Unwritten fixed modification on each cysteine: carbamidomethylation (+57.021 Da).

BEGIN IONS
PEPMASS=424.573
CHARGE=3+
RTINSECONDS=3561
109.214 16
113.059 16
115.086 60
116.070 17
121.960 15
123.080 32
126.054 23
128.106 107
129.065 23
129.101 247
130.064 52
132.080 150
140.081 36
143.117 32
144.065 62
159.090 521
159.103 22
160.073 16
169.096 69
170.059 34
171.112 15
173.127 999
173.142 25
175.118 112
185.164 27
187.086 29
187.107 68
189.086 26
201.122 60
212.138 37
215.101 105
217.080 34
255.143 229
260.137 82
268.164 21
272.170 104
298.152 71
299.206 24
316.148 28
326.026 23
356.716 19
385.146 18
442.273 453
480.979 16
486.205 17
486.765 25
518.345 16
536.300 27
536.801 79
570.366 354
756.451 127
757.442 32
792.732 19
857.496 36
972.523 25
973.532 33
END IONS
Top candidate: SLVDTWKGLPR (0.99)
Theoretical neutral mass: 1270.7034 Da; Species: Streptomyces coelicolor; Measured neutral mass: 1270.697 Da; Stretches of unproven order: S1-L2, G8-L9
Interpreted peaks:
| m/z | ion |
|---|---|
| 173.127 | a2 |
| 159.090 | Imm-W |
| 442.273 | y4 |
| 570.366 | y5 |
| 255.143 | y2-17 |
| 756.451 | y6 |
| 175.118 | y1 |
| 215.101 | int VD |
| 272.170 | y2 |
| 187.107 | int VD-28 |
| 201.122 | b2 |
| 857.496 | y7 |
| 217.080 | int DT |
| 143.117 | int GL-28 |
| 316.148 | int VDT |
| 536.300 | y9^2+ |
| 189.086 | int DT-28 |
| 486.765 | y8^2+ |
| 972.523 | y8 |
| 299.206 | int KGL |
| 268.164 | int GLP |
| 171.112 | int GL |

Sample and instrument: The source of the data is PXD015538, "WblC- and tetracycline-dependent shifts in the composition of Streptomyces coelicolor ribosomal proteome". This sample is of Streptomyces coelicolor A3(2) origin. Experimental condition: strain: A3(2); material: 70S ribosome fraction; genotype: wblC deletion mutant; treatment: tetracycline; dose: 0.25 µg/ml; time: 2 h. The digesting enzyme was trypsin. Measured on Q Exactive (HCD).